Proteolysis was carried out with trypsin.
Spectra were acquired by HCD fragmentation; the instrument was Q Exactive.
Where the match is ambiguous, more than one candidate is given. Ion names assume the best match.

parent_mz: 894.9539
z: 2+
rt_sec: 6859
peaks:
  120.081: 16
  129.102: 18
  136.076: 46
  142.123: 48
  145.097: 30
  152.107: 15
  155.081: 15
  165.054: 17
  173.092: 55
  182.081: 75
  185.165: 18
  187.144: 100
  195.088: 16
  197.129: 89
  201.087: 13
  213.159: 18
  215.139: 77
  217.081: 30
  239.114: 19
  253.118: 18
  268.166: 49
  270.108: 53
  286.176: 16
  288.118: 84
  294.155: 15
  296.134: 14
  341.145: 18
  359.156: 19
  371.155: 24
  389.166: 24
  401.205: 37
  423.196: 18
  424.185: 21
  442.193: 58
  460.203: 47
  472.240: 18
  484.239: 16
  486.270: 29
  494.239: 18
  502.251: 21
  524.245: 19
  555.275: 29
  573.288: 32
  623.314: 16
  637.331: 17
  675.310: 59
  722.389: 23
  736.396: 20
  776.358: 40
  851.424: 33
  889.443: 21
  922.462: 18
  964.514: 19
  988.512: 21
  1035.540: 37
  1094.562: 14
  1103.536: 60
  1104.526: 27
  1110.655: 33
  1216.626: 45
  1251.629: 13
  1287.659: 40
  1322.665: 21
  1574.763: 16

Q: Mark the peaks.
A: 182.08 (y_1 +Y), 253.12 (y_2 +A), 675.31 (y_6), 776.36 (y_7 +T), 889.44 (y_8 +I), 988.51 (y_9 +V), 1103.54 (y_10 +D), 1216.63 (y_11 +I), 1287.66 (y_12 +A), 1574.76 (y_15 +ADT), 215.14 (b_2 +IT), 286.18 (b_3 +A), 401.21 (b_4 +D), 502.25 (b_5 +T), 573.29 (b_6 +A), 197.13 (b_2-18), 268.17 (b_3-18), 484.24 (b_5-18), 555.28 (b_6-18), 187.14 (a_2), 145.10 (TA-28 internal), 155.08 (TA-18 internal), 173.09 (TA internal), 185.17 (VI-28 internal), 195.09 (HG internal), 201.09 (EA internal), 213.16 (VI internal), 217.08 (DT internal), 239.11 (TH internal), 270.11 (TAD-18 internal), 288.12 (TAD internal), 294.16 (HGV internal), 296.13 (THG internal), 359.16 (ADTA internal), 389.17 (TADT internal), 423.20 (HGVE internal), 136.08 (Imm-Y)

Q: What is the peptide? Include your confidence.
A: ITADTAIDVITHGVEAY
Probability: 99%

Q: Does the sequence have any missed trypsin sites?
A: Count: 0.

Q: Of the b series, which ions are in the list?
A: b2, b3, b4, b5 and b6.

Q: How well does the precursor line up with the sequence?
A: Theoretical m/z 894.9543; mass error -0.5 ppm.